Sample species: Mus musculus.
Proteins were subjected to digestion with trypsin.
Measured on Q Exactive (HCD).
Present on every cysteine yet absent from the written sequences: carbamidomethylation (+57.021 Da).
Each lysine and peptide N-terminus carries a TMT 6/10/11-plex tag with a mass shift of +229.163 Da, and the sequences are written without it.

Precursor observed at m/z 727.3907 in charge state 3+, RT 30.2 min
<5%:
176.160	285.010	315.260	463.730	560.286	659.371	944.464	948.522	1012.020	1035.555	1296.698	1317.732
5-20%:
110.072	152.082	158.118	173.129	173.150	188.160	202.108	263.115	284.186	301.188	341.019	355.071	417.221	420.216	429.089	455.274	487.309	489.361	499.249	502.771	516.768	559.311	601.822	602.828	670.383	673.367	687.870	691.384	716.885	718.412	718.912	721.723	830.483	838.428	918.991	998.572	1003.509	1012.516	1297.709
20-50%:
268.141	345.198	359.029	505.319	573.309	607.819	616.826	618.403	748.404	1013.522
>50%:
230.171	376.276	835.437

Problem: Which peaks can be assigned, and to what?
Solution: y(1) +K 376.276 | y(2) +E 505.319 | y(4) +GE 691.384 | y(5) +G 748.404 | y(6) +S 835.437 | y(7) +I 948.522 | y(8) +S 1035.555 | b(1) +D 345.198 | b(3) +QS 560.286 | b(8)++ 516.768 | b(9)++ +L 573.309 | b(10)++ +S 616.826 | b(11)++ +I 673.367 | b(12)++ +S 716.885 | b(15)++ +GGE 838.428 | y(2)-H2O 487.309 | y(10)-NH3++ 601.822 | b(7)-NH3 944.464 | b(10)-H2O++ 607.819 | parent-NH3+++ 721.723 | tag ion 230.171

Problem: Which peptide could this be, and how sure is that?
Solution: DQSRSASALSISGGEEK 99%

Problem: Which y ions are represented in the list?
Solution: y1, y2, y4, y5, y6, y7 and y8.

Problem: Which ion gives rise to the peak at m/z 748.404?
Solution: The signal at m/z 748.404 corresponds to y(5), namely the last 5 residues (GGEEK), charge 1+.

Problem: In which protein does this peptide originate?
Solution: Nebulin (Neb, A0A571BF58), residues 7388 to 7404; the same sequence is also encoded elsewhere (other genes: 1).